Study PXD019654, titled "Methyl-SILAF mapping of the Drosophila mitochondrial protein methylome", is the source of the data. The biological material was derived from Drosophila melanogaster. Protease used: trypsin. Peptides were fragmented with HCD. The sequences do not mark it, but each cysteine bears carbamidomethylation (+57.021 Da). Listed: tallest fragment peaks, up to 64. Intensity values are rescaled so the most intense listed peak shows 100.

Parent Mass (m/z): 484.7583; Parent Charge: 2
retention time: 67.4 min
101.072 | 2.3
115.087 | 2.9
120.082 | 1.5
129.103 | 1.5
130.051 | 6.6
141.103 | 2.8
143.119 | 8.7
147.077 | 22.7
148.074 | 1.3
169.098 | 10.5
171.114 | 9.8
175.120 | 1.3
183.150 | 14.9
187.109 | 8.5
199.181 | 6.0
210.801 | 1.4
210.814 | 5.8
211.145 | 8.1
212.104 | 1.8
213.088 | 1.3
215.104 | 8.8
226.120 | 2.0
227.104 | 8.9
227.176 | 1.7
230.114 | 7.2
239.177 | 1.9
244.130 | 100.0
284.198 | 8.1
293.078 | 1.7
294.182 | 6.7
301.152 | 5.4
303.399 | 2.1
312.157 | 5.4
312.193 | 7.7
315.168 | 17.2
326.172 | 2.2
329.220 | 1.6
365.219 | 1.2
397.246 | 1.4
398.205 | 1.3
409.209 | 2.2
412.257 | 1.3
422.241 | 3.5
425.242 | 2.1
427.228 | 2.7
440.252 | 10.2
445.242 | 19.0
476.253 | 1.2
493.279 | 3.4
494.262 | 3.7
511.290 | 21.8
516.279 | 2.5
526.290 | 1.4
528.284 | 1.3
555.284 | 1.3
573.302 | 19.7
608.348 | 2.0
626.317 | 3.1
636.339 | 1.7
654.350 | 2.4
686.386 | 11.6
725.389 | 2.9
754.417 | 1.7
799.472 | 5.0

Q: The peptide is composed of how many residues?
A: Peptide length = 9 residues.

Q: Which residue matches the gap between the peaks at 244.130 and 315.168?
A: gap=71.038; residue=alanine (A); residue mass=71.037

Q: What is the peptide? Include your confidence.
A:
1. VDPITQAPQ (99%)

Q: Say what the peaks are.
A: 147.077 (y1) | 244.130 (y2) | 315.168 (y3) | 754.417 (y7) | 215.104 (b2) | 312.157 (b3) | 425.242 (b4) | 526.290 (b5) | 654.350 (b6) | 725.389 (b7) | 130.051 (y1-NH3) | 226.120 (y2-H2O) | 227.104 (y2-NH3) | 636.339 (b6-H2O) | 187.109 (a2) | 397.246 (a4) | 141.103 (internal AP-CO) | 169.098 (internal AP) | 183.150 (internal PI-CO) | 211.145 (internal PI) | 212.104 (internal TQ-H2O) | 213.088 (internal DP) | 230.114 (internal TQ) | 294.182 (internal PIT-H2O) | 301.152 (internal TQA) | 312.193 (internal PIT) | 326.172 (internal DPI) | 398.205 (internal TQAP) | 440.252 (internal PITQ) | 511.290 (internal PITQA) | 608.348 (internal PITQAP) | 101.072 (Imm-Q)
Likely co-fragmented peptide: AVIIGAPGSGK, charge 2, m/z 485.29; its peaks: 171.114 (b2) | 284.198 (b3) | 445.242 (y5) | 516.279 (y6) | 573.302 (y7) | 686.386 (y8) | 799.472 (y9)